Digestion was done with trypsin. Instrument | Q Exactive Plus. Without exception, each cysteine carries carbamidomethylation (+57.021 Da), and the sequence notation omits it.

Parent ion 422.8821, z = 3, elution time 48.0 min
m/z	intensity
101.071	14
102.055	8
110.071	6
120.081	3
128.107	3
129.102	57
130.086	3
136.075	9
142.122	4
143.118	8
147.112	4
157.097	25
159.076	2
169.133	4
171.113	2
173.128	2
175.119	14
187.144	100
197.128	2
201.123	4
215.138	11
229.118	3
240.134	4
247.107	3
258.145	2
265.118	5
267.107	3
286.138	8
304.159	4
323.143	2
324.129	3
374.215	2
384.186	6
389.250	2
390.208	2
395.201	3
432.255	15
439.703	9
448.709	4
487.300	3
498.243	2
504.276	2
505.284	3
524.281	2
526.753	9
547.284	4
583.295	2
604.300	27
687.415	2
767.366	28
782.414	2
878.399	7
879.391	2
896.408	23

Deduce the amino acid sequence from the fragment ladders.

The precursor ion at m/z 422.8821 carries charge 3+, so its neutral mass is 1265.624 Da.

y ladder, read from the C-terminal end, beginning with water plus a proton (19.018):
y1 175.119: +156.101 = R
y2 304.159: +129.040 = E
y3 432.255: +128.096 = K
y4 547.284: +115.029 = D
y5 604.300: +57.016 = G
y6 767.366: +163.066 = Y
y7 896.408: +129.042 = E
Gap between the last y ion and the whole peptide (MH+): 370.22 = unidentified residues

So far the sequence reads <370.22>EYGDKER, with masses in place of the unread parts.

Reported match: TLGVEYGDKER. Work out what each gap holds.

- TLGV: calculated 370.222, observed 370.22
The peptide's calculated mass is 1265.625 Da.

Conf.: 0.99
Explained peaks: 187.144 (a2) | 129.102 (GV-CO internal) | 767.366 (y6) | 604.300 (y5) | 157.097 (GV internal) | 896.408 (y7) | 432.255 (y3) | 175.119 (y1) | 215.138 (b2) | 136.075 (Imm-Y) | 526.753 (y9^2) | 439.703 (y7-H2O^2) | 102.055 (Imm-E) | 143.118 (LG-CO internal) | 286.138 (GVE internal) | 878.399 (y7-H2O) | 384.186 (y6^2) | 448.709 (y7^2) | 240.134 (KE-H2O internal) | 201.123 (VE-CO internal) | 547.284 (y4) | 304.159 (y2) | 229.118 (VE internal) | 498.243 (y8^2) | 258.145 (KE internal) | 197.128 (b2-H2O) | 171.113 (LG internal) | 583.295 (y10^2)